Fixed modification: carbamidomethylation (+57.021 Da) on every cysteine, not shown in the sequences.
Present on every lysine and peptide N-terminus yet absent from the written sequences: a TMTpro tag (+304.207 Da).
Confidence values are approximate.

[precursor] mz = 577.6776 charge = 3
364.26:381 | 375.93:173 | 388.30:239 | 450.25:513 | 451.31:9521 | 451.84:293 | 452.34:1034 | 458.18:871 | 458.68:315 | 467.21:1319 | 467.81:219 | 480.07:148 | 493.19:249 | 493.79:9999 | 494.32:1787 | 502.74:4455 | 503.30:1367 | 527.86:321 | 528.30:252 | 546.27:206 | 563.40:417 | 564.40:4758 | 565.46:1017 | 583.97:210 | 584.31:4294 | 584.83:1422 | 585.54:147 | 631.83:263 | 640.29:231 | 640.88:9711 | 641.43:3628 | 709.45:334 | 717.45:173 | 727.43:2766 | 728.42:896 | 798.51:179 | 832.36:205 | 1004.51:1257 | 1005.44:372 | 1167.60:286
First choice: AVEIDTAYLK
Match confidence: high
Formula: C67[13C]14H133N13[15N]4O23; Calculated monoisotopic mass: 1730.0111 Da; Precursor mass error: -0.1 ppm; Explained intensity: 81%; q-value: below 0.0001; Protein: Probable allantoicase (alc, A0A291QJ86); Taxon: Streptomyces formicae; Precursor neutral mass: 1730.011 Da
Peaks accounted for: 364.26 y3++ | 450.25 y5++ | 451.31 y1 | 458.18 b6-H2O++ or b2-NH3 | 467.21 b6++ | 493.79 b7-H2O++ | 502.74 b7++ | 564.40 y2 | 565.46 y2 iso1 | 584.31 b8++ | 631.83 b9-H2O++ | 640.88 b9++ | 709.45 y3-H2O | 717.45 b4 | 727.43 y3 | 728.42 y3 iso1 | 798.51 y4 | 832.36 b5 | 1004.51 b7 | 1005.44 b7 iso1 | 1167.60 b8

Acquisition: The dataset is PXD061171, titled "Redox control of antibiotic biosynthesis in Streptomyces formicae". The sample material stems from Streptomyces formicae. Recorded for this sample: material: whole-cell biomass; medium: SFM agar; time: 5 days growth. Digest: trypsin. Fragmentation was carried out by CID, with Orbitrap Eclipse as the instrument. MS2 resolution: low (0.5 m/z tolerance).